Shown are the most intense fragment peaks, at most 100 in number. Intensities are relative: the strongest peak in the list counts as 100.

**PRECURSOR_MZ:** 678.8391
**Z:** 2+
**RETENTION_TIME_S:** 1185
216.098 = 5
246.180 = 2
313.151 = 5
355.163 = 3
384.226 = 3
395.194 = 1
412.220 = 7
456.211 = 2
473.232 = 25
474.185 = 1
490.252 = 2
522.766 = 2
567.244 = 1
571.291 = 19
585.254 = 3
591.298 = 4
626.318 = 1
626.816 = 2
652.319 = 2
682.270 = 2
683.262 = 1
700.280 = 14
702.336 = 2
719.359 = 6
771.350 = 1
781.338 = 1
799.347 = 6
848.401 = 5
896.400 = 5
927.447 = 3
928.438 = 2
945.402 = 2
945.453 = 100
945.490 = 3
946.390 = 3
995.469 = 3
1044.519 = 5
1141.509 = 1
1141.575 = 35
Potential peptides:
  SQPIPDQTEDVK 99%
Modifications: none | Chemical formula: C57H93N15O23 | Calculated monoisotopic mass: 1355.6569 Da | Share of listed intensity explained: 32% | Bond coverage: 6 of 11 | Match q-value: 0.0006 | Protein match: Protein disulfide-isomerase (XAT740_LOCUS14194, A0A814IAE3) | Residues: 355-366 | Neutral mass: 1355.664 Da | Residues whose order the peaks leave open: S1-Q2, I4-D6, E9-D10, V11-K12
Fragment annotation: 246.180 [y2+], 490.252 [y4+], 591.298 [y5+], 719.359 [y6+], 1044.519 [y9+], 522.766 [y9++], 1141.575 [y10+], 571.291 [y10++], 216.098 [b2+], 313.151 [b3+], 702.336 [y6-NH3+], 626.318 [y11-H2O++], 474.185 [int. DQTE], 626.816 [y11-H2O++ isotope]

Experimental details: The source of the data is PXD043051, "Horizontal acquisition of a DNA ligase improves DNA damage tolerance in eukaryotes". Derived from Adineta vaga. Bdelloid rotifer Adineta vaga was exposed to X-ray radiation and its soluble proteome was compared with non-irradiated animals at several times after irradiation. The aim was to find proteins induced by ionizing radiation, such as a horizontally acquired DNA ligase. Experimental condition: material: whole animal soluble protein extract. The digestion used trypsin. The measurements were made on timsTOF Pro.